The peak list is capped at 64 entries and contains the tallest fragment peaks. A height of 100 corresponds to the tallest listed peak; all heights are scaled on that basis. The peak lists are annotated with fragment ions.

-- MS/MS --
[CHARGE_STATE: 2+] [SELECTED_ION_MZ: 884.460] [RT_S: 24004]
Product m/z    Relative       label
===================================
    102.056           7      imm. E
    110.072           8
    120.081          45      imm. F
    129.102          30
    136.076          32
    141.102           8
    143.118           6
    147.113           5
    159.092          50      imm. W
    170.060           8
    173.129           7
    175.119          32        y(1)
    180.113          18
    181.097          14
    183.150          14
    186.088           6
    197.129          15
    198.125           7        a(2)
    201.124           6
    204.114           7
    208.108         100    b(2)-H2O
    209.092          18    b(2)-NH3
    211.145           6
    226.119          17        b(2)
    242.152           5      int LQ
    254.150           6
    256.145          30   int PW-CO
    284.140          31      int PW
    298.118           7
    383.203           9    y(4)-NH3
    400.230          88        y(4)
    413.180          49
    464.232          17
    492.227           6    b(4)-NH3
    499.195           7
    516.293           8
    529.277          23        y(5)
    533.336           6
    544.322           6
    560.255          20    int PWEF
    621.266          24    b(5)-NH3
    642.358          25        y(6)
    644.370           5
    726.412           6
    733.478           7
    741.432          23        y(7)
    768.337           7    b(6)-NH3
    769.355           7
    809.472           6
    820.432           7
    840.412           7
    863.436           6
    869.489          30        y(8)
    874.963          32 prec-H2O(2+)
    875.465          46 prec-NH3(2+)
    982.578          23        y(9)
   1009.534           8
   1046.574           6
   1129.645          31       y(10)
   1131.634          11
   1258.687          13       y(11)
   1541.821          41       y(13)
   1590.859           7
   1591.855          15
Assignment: QPPWEFLQVLEPGAR via the M+1 peak, probability 80%; Q[Deamidated]PPWEFLQVLEPGAR, probability 10%
Neutral mass: 1766.905 Da (M+1 peak)

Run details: Sample origin: Homo sapiens. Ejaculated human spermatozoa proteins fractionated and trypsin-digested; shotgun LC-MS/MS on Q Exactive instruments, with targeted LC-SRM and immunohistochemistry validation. Experimental condition: material: ejaculated spermatozoa. Digestion: trypsin. Dissociation method: HCD.